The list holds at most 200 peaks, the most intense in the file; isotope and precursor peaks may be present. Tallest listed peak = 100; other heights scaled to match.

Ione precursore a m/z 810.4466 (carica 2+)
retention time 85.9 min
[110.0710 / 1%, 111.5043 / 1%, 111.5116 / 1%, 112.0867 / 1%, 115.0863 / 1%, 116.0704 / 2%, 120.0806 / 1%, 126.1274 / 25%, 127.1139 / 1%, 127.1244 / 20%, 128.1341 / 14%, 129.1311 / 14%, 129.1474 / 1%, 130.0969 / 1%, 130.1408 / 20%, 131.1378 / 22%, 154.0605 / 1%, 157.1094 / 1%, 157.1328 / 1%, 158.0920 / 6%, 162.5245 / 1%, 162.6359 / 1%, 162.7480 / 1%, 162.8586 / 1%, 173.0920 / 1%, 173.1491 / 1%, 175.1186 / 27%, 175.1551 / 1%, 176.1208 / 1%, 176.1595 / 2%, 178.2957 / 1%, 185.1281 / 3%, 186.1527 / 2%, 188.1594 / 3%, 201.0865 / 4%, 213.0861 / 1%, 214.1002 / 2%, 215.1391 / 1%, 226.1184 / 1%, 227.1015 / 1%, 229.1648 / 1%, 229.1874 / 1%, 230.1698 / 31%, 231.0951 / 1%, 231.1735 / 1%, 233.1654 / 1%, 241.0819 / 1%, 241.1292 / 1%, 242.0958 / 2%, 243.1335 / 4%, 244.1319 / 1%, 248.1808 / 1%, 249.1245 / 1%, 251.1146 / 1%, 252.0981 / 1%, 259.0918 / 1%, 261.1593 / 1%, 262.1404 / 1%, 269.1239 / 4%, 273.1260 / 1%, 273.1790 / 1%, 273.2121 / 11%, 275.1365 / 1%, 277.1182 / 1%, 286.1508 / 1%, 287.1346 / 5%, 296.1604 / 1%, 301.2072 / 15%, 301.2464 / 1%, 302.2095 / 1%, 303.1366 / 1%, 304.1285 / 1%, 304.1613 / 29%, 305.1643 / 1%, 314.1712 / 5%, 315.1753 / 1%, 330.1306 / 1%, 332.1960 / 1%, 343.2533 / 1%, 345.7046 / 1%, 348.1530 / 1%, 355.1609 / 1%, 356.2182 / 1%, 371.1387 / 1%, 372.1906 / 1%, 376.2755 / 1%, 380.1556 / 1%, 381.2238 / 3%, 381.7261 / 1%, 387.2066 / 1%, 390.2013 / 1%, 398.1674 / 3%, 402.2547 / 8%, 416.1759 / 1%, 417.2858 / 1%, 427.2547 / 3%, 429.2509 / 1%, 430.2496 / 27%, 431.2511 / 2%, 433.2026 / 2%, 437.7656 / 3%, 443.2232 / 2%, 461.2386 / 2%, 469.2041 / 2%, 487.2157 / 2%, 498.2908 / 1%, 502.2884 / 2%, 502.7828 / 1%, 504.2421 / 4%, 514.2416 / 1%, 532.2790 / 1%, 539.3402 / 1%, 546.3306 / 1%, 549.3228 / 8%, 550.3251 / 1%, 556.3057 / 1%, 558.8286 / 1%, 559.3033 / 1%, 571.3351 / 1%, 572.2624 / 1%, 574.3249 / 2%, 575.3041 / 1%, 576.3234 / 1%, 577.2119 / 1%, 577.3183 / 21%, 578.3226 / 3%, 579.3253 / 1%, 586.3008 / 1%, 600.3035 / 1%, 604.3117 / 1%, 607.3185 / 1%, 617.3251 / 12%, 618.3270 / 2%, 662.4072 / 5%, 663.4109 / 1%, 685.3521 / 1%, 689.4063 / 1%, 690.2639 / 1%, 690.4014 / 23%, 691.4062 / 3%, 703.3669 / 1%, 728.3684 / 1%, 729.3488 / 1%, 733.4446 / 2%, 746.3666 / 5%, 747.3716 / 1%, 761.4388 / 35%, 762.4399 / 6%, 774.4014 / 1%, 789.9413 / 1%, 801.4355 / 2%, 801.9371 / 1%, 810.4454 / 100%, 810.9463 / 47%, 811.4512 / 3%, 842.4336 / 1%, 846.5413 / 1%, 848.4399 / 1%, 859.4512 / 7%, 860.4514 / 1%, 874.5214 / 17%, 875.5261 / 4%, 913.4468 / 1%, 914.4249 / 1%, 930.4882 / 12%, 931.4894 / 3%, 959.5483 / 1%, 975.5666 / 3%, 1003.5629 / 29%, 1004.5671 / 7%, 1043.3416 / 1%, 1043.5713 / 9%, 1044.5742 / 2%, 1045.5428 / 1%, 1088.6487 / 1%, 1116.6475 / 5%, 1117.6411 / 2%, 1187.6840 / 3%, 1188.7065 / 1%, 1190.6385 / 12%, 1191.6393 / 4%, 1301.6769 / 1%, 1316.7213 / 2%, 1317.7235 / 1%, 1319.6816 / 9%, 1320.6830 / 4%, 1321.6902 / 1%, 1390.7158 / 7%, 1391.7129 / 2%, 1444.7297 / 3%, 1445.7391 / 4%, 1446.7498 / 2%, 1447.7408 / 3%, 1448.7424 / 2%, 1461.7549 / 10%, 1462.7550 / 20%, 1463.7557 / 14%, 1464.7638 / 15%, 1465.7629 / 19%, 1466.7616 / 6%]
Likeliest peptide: [TMT6plex]-AEFLALEIAEER, 0.99
Formula: C70[13C]4H119N16[15N]O23; Precursor mass error: +1.1 ppm; Matched intensity: 79%; Bond coverage: 11 of 11; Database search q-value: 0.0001; Measured neutral mass: 1618.879 Da; Order taken from the database: none
Annotation:
112.09: immonium R-NH3
120.08: immonium F
126.13: tag reporter
127.12: tag reporter
128.13: tag reporter
129.13: tag reporter
130.14: tag reporter
131.14: tag reporter
157.11: y1-H2O
157.13: internal-LA-CO
158.09: y1-NH3
173.09: internal-AE-CO
175.12: y1
176.12: y1 iso1
185.13: internal-LA
201.09: internal-AE
215.14: internal-LE-CO
230.17: cleaved tag
231.10: internal-EE-CO
231.17: cleaved tag iso1
233.17: internal-FL-CO
241.08: internal-EE-H2O
243.13: internal-LE
249.12: internal-EF-CO
259.09: internal-EE
261.16: internal-FL
273.21: a1
277.12: internal-EF
286.15: y2-H2O
287.13: y2-NH3
296.16: internal-ALE-H2O
301.21: b1
302.21: b1 iso1
304.16: y2
305.16: y2 iso1
314.17: internal-ALE
315.18: internal-ALE iso1
330.13: internal-AEE
332.20: internal-FLA
356.22: internal-LEI
372.19: internal-EFL-H2O
390.20: internal-EFL
402.25: a2
416.18: y3-NH3
427.25: internal-LALE
430.25: b2
431.25: b2 iso1
433.20: y3
461.24: internal-EFLA
487.22: y4-NH3
504.24: y4
549.32: a3
550.33: a3 iso1
559.30: b3-H2O
577.32: b3
578.32: b3 iso1
579.33: b3 iso2
600.30: y5-NH3
617.33: y5
618.33: y5 iso1
662.41: a4
663.41: a4 iso1
690.40: b4
691.41: b4 iso1
733.44: a5
746.37: y6
747.37: y6 iso1
761.44: b5
762.44: b5 iso1
801.44: prec-H2O^2+
801.94: prec-H2O^2+ iso1
810.45: prec^2+
810.95: prec^2+ iso1
811.45: prec^2+ iso2
859.45: y7
860.45: y7 iso1
874.52: b6
875.53: b6 iso1
930.49: y8
931.49: y8 iso1
975.57: a7
1003.56: b7
1004.57: b7 iso1
1043.57: y9
1044.57: y9 iso1
1088.65: a8
1116.65: b8
1117.64: b8 iso1
1187.68: b9
1190.64: y10
1191.64: y10 iso1
1301.68: y11-H2O
1316.72: b10
1317.72: b10 iso1
1319.68: y11
1320.68: y11 iso1
1321.69: y11 iso2

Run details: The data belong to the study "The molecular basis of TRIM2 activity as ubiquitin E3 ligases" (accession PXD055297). The study's record names Homo sapiens and Mus musculus. Recorded for this sample: method: TMT isobaric labelling, high pH reversed-phase fractionation, nanoLC-MS/MS DDA; fraction: fraction 11. Digestion protease: trypsin. Fragmentation technique: HCD.